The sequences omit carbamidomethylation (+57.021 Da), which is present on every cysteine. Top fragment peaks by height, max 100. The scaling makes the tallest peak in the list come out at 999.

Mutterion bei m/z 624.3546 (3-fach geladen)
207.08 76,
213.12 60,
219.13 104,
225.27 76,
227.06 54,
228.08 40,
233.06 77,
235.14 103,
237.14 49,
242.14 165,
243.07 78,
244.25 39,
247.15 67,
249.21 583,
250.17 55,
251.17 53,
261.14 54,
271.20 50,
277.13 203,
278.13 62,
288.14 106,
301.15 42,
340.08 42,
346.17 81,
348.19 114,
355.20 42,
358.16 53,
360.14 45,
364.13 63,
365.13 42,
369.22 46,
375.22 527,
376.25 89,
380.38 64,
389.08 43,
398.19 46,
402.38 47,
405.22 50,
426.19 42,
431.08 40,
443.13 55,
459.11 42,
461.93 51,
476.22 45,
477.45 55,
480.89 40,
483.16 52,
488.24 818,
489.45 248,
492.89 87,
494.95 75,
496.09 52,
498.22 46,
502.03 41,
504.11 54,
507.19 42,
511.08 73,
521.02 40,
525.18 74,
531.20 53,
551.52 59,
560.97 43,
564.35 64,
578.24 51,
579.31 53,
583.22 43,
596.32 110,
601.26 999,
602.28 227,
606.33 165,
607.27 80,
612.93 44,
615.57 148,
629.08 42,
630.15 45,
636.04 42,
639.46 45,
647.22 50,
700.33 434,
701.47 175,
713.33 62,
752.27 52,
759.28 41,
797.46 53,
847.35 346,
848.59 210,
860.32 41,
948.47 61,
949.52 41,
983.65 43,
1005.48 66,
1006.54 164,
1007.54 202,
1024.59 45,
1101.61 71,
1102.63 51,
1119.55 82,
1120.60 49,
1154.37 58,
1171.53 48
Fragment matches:
m/z 288.14: y2 +LR
m/z 375.22: y3 +S
m/z 488.24: y4 +L
m/z 601.26: y5 +L
m/z 700.33: y6 +V
m/z 847.35: y7 +F
m/z 948.47: y8 +T
m/z 1005.48: y9 +G
m/z 1119.55: y10 +N
m/z 277.13: b2 +LY
m/z 364.13: b3 +S
m/z 511.08: b4 +F
m/z 752.27: b6 +LQ
m/z 1171.53: b10
m/z 346.17: b3-H2O
m/z 606.33: b5-H2O
m/z 249.21: a2
m/z 596.32: a5
m/z 376.25: y3 iso1
m/z 602.28: y5 iso1
m/z 607.27: b5-H2O iso1
m/z 701.47: y6 iso1
m/z 949.52: y8 iso1
m/z 1120.60: y10 iso1
Top candidate: LYSFLQNGTFVLLSLR
ID confidence: very high
Not ruled out: n/a
Modifications: none | Formula: C89H139N21O23 | Precursor mass error: +3.6 ppm | Intensity explained: 53% | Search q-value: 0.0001 | From protein: Uncharacterized aromatic compound monooxygenase YhjG (yhjG, O07561) | Order taken from the database: L1-Y2, L5-Q6, L15-R16

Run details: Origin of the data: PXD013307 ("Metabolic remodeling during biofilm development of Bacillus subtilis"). Taxonomy: Bacillus subtilis subsp. subtilis NCIB 3610 = ATCC 6051 = DSM 10. Conditions of this sample: strain: NCIB 3610; material: pellicle biofilm cells; time: 28 h. Proteins were digested with trypsin. Frag. method: HCD. Low-resolution MS/MS; allow 0.5 m/z on fragment masses.